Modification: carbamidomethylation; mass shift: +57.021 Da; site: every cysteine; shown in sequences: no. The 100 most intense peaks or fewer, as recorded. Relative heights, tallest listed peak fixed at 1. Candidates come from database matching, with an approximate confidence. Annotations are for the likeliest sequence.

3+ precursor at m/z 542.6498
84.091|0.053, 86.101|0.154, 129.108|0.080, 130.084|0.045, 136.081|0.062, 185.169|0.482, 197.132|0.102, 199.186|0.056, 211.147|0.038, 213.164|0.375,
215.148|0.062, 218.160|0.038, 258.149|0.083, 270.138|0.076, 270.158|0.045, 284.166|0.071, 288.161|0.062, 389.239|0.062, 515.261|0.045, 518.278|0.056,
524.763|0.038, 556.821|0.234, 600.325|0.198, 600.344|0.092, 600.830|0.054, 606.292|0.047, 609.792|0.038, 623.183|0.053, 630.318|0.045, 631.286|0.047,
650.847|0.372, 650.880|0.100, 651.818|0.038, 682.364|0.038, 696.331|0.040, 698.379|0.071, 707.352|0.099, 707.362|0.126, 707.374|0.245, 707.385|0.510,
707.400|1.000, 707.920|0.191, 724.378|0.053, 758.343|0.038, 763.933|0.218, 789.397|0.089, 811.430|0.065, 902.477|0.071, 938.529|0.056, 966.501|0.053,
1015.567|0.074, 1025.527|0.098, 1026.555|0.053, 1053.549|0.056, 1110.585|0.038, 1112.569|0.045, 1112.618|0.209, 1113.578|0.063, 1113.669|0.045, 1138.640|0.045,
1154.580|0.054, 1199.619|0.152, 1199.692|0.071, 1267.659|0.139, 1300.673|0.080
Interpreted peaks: 389.239 [y3 +LEK] | 518.278 [y4 +E] | 789.397 [y6 +RD] | 902.477 [y7 +I] | 1015.567 [y8 +L] | 1112.618 [y9 +P] | 556.821 [y9^2] | 600.344 [y10^2 +S] | 1300.673 [y11 +T] | 650.847 [y11^2] | 707.400 [y12^2 +L] | 763.933 [y13^2 +I] | 213.164 [b2 +VI] | 130.084 [y1-17] | 258.149 [y2-18] | 698.379 [y12-18^2]
Shortlist:
- VILTSPLIRDELEK (firm)
Modifications: none | Molecular formula: C73H128N18O23 | Explained intensity: 41% | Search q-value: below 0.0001 | Order taken from the database: R9-D10, L12-K14

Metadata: Species sampled: Homo sapiens. Conditions of this sample: strain: induced pluripotent stem cell line 606A1, passage 46; material: cell lysate. The proteins underwent trypsin digestion. Acquisition was done on TripleTOF 5600.